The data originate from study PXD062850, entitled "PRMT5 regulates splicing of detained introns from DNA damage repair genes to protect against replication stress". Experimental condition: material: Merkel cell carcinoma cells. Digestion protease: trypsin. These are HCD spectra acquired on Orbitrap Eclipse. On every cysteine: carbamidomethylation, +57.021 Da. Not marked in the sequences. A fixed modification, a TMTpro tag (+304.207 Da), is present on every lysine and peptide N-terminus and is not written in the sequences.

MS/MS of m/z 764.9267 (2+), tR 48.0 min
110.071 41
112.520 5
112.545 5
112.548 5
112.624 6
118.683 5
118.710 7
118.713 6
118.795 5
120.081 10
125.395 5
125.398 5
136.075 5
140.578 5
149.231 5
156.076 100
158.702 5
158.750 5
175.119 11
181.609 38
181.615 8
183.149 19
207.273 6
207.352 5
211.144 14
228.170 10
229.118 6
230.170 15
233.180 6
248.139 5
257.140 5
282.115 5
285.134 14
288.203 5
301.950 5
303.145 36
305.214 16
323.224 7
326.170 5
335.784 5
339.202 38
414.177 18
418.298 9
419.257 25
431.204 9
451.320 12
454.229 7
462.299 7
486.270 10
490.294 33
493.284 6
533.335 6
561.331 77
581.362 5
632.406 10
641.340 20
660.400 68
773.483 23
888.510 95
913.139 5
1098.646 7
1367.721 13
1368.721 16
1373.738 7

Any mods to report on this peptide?
No, nothing to report.

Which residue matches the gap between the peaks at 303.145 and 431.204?
The residue matching the gap of 128.059 is glutamine (Q), residue mass 128.059.

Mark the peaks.
y1 (156.076), y2 (303.145), y3 (431.204), y5 (641.340), b1 (419.257), b2 (490.294), b3 (561.331), b4 (660.400), b5 (773.483), b6 (888.510), b8 (1098.646), y2-H2O (285.134), y3-NH3 (414.177), a2 (462.299), a3 (533.335), a4 (632.406), int PL-CO (183.149), int PL (211.144), int ID (229.118), int IDP (326.170), int PLQ (339.202), int DPLQ (454.229), int PLQF (486.270), H immonium (110.071), F immonium (120.081), whole tag (305.214)

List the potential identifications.
NAAVIDPLQFH - confident